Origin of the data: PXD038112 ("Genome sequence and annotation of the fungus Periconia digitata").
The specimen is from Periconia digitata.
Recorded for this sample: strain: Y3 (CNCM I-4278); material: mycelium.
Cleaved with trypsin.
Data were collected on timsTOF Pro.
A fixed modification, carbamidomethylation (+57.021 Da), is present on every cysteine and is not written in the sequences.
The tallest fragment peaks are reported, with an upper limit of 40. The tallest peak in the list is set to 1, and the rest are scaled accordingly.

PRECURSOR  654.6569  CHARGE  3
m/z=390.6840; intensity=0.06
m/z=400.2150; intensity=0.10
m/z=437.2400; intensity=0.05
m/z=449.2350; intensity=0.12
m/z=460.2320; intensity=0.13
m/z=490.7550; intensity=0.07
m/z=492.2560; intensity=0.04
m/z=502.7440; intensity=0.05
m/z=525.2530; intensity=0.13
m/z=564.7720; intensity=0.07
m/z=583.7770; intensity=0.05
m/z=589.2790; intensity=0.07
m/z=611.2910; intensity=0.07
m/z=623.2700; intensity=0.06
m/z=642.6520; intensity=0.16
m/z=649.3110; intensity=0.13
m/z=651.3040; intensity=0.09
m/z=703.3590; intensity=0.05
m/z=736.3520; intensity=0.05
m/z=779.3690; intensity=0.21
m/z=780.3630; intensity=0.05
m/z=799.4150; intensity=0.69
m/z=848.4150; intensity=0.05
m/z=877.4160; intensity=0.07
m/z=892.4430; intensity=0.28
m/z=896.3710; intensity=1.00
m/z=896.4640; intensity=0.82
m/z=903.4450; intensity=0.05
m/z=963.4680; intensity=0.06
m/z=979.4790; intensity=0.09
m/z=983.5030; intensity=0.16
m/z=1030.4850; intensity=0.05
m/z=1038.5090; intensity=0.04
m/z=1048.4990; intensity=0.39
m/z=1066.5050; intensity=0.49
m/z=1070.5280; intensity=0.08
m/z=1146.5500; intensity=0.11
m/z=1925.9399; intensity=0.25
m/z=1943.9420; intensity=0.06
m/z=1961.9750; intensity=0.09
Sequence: GVEEHVQISSPPIEPDTK
ID confidence: 99%
Mods: none; Elemental formula: C85H136N22O31; Calculated monoisotopic mass: 1960.9742 Da; Precursor error: -12.9 ppm; Bonds covered: 9 of 17; Species: Periconia digitata
Ion assignments: y7++ 400.2150, PPIE internal 437.2400, y4 460.2320, y9++ 492.2560, b10-NH3++ 525.2530, y5 589.2790, PPIEPD internal 649.3110, b6 651.3040, b7 779.3690, y7 799.4150, b8 892.4430, y8 896.4640, y16++ 903.4450, b9 979.4790, y9 983.5030, a10 1038.5090, b10-H2O 1048.4990, b10 1066.5050, y10 1070.5280, b11-NH3 1146.5500, precursor 1961.9750